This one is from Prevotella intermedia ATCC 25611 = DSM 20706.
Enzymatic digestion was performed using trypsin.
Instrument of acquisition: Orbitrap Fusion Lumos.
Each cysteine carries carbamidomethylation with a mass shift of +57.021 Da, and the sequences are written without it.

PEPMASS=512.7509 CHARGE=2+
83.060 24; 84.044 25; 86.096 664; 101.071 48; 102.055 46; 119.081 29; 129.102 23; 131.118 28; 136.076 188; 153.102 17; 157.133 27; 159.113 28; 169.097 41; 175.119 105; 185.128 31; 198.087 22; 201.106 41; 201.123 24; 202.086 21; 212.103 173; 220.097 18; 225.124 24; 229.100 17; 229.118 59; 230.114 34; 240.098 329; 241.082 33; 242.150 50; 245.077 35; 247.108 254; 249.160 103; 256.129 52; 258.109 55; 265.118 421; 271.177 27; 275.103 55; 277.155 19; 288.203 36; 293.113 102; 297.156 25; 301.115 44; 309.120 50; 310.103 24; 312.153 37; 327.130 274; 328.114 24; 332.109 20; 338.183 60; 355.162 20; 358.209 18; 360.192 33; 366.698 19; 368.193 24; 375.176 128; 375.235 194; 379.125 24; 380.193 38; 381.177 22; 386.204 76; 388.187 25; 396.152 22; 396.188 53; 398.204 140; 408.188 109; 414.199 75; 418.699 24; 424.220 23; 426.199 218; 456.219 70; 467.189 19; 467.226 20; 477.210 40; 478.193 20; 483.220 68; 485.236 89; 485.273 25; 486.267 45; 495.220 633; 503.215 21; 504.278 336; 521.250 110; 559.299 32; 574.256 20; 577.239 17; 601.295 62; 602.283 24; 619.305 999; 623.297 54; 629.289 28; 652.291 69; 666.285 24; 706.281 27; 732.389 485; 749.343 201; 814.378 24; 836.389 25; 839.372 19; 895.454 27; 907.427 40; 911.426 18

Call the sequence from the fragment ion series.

Precursor at m/z 512.7509 and 2+, hence neutral mass 1023.487 Da.

y series, reading in from the C-terminus, initial value water plus a proton (19.018):
y1 175.119: +156.101 = R
y2 288.203: +113.084 = L/I
y3 375.235: +87.032 = S
y4 504.278: +129.043 = E
y5 619.305: +115.027 = D
y6 732.389: +113.084 = L/I
y7 895.454: +163.065 = Y
The last y ion falls 129.04 short of MH+, which corresponds to E

Match: EYIDESLR, calculated mass 1023.487 Da. The masses do not tell L from I, so that choice is not read from the ladders.

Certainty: 99%
Fragment ions:
84.044,imm. E-H2O
86.096,imm. L/I
102.055,a_1
136.076,imm. Y
175.119,y_1
201.123,internal SL
229.118,internal ID
245.077,internal DE
249.160,internal YI-CO
265.118,a_2
271.177,y_2-NH3
275.103,b_2-H2O
277.155,internal YI
288.203,y_2
293.113,b_2
332.109,internal DES
358.209,y_3-NH3
366.698,y_6^2
375.235,y_3
388.187,b_3-H2O
486.267,y_4-H2O
503.215,b_4-H2O
504.278,y_4
601.295,y_5-H2O
602.283,y_5-NH3
619.305,y_5
732.389,y_6
895.454,y_7